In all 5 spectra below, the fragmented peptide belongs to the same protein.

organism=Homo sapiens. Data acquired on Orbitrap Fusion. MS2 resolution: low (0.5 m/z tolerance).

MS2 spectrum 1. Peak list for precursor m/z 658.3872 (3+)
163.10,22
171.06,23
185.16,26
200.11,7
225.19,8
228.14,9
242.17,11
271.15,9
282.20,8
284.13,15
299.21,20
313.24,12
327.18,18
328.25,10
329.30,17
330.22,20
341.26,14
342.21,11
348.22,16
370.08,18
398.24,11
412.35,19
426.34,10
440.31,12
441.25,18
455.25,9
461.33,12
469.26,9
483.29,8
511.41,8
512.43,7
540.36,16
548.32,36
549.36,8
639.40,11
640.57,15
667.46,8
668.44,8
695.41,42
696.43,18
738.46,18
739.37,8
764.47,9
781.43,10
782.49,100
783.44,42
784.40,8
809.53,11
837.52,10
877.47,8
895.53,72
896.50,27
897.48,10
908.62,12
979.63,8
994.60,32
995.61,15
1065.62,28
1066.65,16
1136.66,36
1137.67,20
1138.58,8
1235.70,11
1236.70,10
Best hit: GLLGVVGAAVAAVLSFSLYR(+10.01) 99%
Fragment annotation: y1 185.16 | y2 348.22 | y3 461.33 | y4 548.32 | y5 695.41 | y6 782.49 | y7 895.53 | y8 994.60 | y9 1065.62 | y10 1136.66 | y11 1235.70 | b2 171.06 | b3 284.13 | b4 341.26 | b5 440.31 | b8 667.46 | b9 738.46 | b10 837.52 | b11 908.62 | b12 979.63 | y2-H2O 330.22 | y6-H2O 764.47 | y7-H2O 877.47 | a4 313.24 | a5 412.35 | a6 511.41 | a8 639.40 | y4 M+1 549.36 | y5 M+1 696.43 | b9 M+1 739.37 | y6 M+1 783.44 | y7 M+1 896.50 | y8 M+1 995.61 | y9 M+1 1066.65 | y10 M+1 1137.67 | y11 M+1 1236.70

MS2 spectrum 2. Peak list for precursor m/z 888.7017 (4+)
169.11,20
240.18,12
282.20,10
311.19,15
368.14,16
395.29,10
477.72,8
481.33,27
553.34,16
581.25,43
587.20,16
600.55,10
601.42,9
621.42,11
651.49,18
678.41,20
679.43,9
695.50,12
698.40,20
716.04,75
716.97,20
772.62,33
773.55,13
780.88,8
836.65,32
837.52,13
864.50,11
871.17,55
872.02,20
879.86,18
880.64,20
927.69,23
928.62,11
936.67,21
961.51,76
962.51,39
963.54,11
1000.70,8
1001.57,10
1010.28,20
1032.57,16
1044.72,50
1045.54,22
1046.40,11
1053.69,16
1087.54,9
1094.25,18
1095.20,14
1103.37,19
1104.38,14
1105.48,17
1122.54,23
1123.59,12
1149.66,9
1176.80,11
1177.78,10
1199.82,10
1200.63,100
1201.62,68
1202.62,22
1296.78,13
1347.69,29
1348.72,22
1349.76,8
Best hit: HDQDR(+10.01)DGALSPVELQSLFSVFPAAPWGPELPR(+10.01) 99%
Fragment annotation: y2 282.20 | y3 395.29 | y5 621.42 | y5++ 311.19 | y6 678.41 | y7 864.50 | y8 961.51 | y8++ 481.33 | y9 1032.57 | y11 1200.63 | y12 1347.69 | b10 1105.48 | b10++ 553.34 | b12++ 651.49 | b13++ 716.04 | b14++ 772.62 | b15++ 836.65 | b16++ 879.86 | b16+++ 587.20 | b17++ 936.67 | b19++ 1053.69 | b20++ 1103.37 | b21++ 1176.80 | b10-H2O 1087.54 | b16-H2O++ 871.17 | b17-H2O++ 927.69 | b19-H2O++ 1044.72 | b18++ or b28+++ 1010.28 | y6 M+1 679.43 | y8 M+1 962.51 | y11 M+1 1201.62 | y12 M+1 1348.72

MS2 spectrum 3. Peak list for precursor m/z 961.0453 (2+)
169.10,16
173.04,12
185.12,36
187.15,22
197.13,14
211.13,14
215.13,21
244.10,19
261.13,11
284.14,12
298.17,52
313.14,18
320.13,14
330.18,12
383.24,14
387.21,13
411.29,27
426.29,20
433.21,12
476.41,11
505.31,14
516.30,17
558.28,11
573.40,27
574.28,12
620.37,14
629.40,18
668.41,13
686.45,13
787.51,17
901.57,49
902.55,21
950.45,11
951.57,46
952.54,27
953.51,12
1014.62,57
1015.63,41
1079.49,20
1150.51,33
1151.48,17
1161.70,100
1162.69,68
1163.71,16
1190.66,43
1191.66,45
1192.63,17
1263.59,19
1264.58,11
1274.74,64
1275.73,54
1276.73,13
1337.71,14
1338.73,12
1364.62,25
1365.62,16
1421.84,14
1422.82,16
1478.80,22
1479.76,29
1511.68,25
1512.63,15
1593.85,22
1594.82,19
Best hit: LTLDGFLFLNTLFIQR(+10.01) 99%
Fragment annotation: y1 185.12 | y2 313.14 | y3 426.29 | y4 573.40 | y5 686.45 | y6 787.51 | y7 901.57 | y8 1014.62 | y9 1161.70 | y10 1274.74 | y11 1421.84 | y12 1478.80 | y13 1593.85 | b2 215.13 | y5-H2O 668.41 | b2-H2O 197.13 | b6-H2O 629.40 | a2 187.15 | prec-H2O++ 951.57 | y4 M+1 574.28 | y7 M+1 902.55 | y8 M+1 1015.63 | y9 M+1 1162.69 | y10 M+1 1275.73 | y13 M+1 1594.82

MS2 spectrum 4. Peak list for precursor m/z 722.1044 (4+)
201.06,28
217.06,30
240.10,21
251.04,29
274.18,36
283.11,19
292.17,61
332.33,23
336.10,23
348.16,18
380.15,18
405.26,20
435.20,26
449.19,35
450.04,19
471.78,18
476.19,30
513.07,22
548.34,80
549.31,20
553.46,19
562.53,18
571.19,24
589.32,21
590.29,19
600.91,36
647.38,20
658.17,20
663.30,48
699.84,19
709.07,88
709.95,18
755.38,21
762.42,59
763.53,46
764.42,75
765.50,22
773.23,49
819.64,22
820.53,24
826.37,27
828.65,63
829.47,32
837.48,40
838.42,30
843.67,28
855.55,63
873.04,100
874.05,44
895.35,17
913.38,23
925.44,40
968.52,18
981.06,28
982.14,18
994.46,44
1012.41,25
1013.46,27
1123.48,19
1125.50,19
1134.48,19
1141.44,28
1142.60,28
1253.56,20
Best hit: VPTHIVDYSEAEQTDEELR(+10.01)EEIHK(+8.01) 99%
Fragment annotation: y2 292.17 | y3 405.26 | y5 663.30 | y5++ 332.33 | y6 829.47 | y7++ 471.78 | y9++ 600.91 | y12++ 773.23 | y13++ 837.48 | y14++ 873.04 | y16++ 981.06 | b4 435.20 | b5 548.34 | b6 647.38 | b7 762.42 | b8 925.44 | b9 1012.41 | b10 1141.44 | b10++ 571.19 | b15++ 843.67 | y2-H2O 274.18 | b9-H2O 994.46 | b10-H2O 1123.48 | y11++ or y17+++ 709.07 | b5 M+1 549.31

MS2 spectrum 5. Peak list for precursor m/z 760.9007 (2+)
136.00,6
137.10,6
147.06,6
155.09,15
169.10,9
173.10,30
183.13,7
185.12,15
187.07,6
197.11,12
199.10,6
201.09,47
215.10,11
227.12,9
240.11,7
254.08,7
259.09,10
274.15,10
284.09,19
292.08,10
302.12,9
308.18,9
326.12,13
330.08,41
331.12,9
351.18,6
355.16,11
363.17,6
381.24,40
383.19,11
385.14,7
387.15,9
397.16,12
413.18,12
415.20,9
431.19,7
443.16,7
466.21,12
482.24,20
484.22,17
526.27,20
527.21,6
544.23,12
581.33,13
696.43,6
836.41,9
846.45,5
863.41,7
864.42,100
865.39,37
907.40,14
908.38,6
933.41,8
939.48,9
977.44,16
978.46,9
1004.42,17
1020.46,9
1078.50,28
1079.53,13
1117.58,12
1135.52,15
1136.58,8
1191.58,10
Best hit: AEEITIPADVTPEK(+8.01) 99%
Fragment annotation: y1 155.09 | y2 284.09 | y3 381.24 | y4 482.24 | y5 581.33 | y6 696.43 | y8 864.42 | y9 977.44 | y10 1078.50 | y11 1191.58 | b2 201.09 | b3 330.08 | b4 443.16 | b5 544.23 | y1-H2O 137.10 | y3-H2O 363.17 | y8-H2O 846.45 | b2-H2O 183.13 | b5-H2O 526.27 | a2 173.10 | a3 302.12 | a4 415.20 | y8 M+1 865.39 | y9 M+1 978.46 | y10 M+1 1079.53

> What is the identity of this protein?
Mitochondrial Rho GTPase 2 (RHOT2, Q8IXI1).

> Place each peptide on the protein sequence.
AEEITIPADVTPEK (37-50), VPTHIVDYSEAEQTDEELREEIHK (51-74), LTLDGFLFLNTLFIQR (246-261), HDQDRDGALSPVELQSLFSVFPAAPWGPELPR (316-347), GLLGVVGAAVAAVLSFSLYR (593-612).

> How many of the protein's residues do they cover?
106 of 618 residues; coverage 17%.